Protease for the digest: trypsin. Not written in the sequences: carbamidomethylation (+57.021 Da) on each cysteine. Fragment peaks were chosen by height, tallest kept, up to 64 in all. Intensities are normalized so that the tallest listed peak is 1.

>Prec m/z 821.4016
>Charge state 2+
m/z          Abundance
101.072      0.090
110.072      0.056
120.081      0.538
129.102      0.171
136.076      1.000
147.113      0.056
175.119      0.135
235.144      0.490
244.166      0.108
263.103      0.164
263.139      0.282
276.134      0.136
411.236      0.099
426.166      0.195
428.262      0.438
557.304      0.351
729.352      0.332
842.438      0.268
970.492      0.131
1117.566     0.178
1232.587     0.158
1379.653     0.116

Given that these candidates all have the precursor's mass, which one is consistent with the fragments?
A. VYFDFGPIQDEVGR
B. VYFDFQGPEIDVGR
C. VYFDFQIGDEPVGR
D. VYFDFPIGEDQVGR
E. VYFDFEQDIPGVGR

C
Matched b and y ions: 6 for A, 7 for B, 10 for C, 6 for D and 6 for E.

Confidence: near certain, 99%
Fragment ions: {"101.072": "imm. Q", "120.081": "imm. F", "136.076": "imm. Y", "175.119": "y1", "235.144": "a2", "263.103": "int. FD", "263.139": "b2", "276.134": "int. FQ", "411.236": "y4-NH3", "426.166": "int. YFD", "428.262": "y4", "557.304": "y5", "729.352": "y7", "842.438": "y8", "970.492": "y9", "1117.566": "y10", "1232.587": "y11", "1379.653": "y12"}